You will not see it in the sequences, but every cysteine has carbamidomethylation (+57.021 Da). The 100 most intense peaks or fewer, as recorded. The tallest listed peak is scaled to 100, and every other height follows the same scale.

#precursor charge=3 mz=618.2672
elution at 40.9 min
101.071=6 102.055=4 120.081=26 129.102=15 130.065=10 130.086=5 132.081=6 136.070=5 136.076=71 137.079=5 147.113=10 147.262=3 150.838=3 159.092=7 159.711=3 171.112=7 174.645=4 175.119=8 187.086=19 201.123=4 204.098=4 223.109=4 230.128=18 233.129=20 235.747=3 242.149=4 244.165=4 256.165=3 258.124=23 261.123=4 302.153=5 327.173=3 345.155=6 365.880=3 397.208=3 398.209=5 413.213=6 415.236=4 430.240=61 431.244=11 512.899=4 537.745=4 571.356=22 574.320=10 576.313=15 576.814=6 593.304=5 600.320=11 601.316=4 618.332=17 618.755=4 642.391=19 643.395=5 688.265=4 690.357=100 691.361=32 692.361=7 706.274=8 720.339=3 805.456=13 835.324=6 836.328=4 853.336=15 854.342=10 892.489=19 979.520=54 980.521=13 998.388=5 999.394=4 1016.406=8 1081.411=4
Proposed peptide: LGSDM[+15.9949]GEFYM[+15.9949]PYPGTR (99%)
Chemical formula: C81H117N19O27S2
Bonds covered: 8 of 15
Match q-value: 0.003
Protein: Alanine and proline-rich secreted protein Apa (apa, P9WIR7)
Taxon: Mycobacterium tuberculosis
Measured neutral mass: 1851.780 Da
Order not fixed by the main ion series: L1-G2, S3-E7, P13-T15
Assigned peaks: 690.357 y6; 136.076 imm Y; 430.240 y4; 691.361 y6 isotope; 120.081 imm F; 233.129 internal PY-CO; 853.336 b8; 431.244 y4 isotope; 854.342 b8 isotope; 1016.406 b9; 175.119 y1; 706.274 b7; 171.112 b2; 692.361 y6 2nd isotope; 413.213 y4-NH3; 835.324 b8-H2O; 998.388 b9-H2O; 593.304 y5; 137.079 imm Y isotope; 836.328 b8-H2O isotope; 102.055 imm E; 688.265 b7-H2O; 261.123 internal PY; 999.394 b9-H2O isotope

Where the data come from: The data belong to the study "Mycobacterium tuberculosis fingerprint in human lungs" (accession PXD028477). The study's record names Homo sapiens and Mycobacterium tuberculosis H37Rv. The sample: material: exhaled breath condensate; extract: total protein, trypsin digest. The digestion used trypsin. Measured on Q Exactive HF-X.